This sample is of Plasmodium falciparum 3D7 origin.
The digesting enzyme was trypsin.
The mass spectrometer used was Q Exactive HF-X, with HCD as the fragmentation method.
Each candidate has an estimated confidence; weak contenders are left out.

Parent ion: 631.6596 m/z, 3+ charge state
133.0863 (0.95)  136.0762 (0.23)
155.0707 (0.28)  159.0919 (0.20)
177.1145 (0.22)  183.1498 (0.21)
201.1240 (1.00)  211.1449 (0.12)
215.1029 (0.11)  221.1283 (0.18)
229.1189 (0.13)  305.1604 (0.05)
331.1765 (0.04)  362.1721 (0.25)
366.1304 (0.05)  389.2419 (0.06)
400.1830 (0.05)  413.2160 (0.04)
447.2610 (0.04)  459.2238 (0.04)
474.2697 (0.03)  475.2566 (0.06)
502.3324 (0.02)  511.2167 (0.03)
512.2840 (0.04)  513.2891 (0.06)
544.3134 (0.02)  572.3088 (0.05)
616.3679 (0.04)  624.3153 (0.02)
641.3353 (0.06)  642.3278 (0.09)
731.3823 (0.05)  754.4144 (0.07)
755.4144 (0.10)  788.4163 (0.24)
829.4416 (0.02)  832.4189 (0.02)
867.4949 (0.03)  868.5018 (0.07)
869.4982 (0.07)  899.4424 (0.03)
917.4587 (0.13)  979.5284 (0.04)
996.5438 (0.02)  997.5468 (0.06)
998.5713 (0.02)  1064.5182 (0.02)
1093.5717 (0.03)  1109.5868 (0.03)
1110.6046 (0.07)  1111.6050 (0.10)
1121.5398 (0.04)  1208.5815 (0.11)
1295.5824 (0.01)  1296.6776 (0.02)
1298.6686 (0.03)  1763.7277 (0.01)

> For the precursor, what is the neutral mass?
Using (m/z − 1.00728) × 3, the mass is 1891.957 Da.

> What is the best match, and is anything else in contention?
VDFIPISGFEGDNLIEK
P(correct): 99%

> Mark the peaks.
389.2419 = y3+; 616.3679 = y5+; 788.4163 = y7+; 917.4587 = y8+; 1064.5182 = y9+; 1121.5398 = y10+; 1208.5815 = y11+; 215.1029 = b2+; 362.1721 = b3+; 475.2566 = b4+; 572.3088 = b5+; 829.4416 = b8+; 899.4424 = y8-H2O+; 754.4144 = b7-H2O+; 447.2610 = a4+; 544.3134 = a5+; 400.1830 = internal-GDNL